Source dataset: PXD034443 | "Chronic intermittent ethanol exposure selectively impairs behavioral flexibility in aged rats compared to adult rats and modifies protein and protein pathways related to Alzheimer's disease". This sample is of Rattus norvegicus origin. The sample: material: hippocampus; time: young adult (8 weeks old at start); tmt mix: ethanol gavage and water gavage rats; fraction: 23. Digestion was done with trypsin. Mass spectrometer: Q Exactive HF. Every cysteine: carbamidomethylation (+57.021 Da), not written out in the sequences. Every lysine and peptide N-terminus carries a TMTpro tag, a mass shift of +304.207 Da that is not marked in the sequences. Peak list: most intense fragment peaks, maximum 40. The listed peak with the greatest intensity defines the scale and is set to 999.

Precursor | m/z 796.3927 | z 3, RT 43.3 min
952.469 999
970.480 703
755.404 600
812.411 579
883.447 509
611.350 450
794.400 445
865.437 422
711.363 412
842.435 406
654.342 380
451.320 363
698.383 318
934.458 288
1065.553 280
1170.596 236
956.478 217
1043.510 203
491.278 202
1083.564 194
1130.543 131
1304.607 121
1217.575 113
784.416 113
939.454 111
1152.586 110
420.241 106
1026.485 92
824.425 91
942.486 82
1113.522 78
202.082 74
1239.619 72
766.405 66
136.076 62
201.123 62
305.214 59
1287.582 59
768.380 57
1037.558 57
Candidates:
  DAYGTASLSSSSNSGSCK (prob. 99%)
PTMs: only the fixed ones; Elemental formula: C85[13C]14H161N23[15N]4O38S; Calculated monoisotopic mass: 2386.1568 Da; Error: -0.2 ppm; Backbone bonds with an ion: 17 of 17; Protein match: Syntaphilin (Snph, B5DF41); Position in protein: 27-44; Precursor neutral mass: 2386.156 Da; Order not fixed by the main ion series: none
Interpreted peaks:
- y(1), 451.320
- y(2), 611.350
- y(3), 698.383
- y(4), 755.404
- y(5), 842.435
- y(6), 956.478
- y(7), 1043.510
- y(8), 1130.543
- y(9), 1217.575
- y(10), 1304.607
- b(1), 420.241
- b(2), 491.278
- b(3), 654.342
- b(4), 711.363
- b(5), 812.411
- b(6), 883.447
- b(7), 970.480
- b(8), 1083.564
- b(9), 1170.596
- y(5)-18, 824.425
- y(6)-17, 939.454
- y(7)-17, 1026.485
- y(8)-17, 1113.522
- y(10)-17, 1287.582
- b(5)-18, 794.400
- b(6)-18, 865.437
- b(7)-18, 952.469
- b(8)-18, 1065.553
- b(9)-18, 1152.586
- b(10)-18, 1239.619
- a(5), 784.416
- a(7), 942.486
- SL internal, 201.123
- SN internal, 202.082
- imm(Y), 136.076
- cleaved tag, 305.214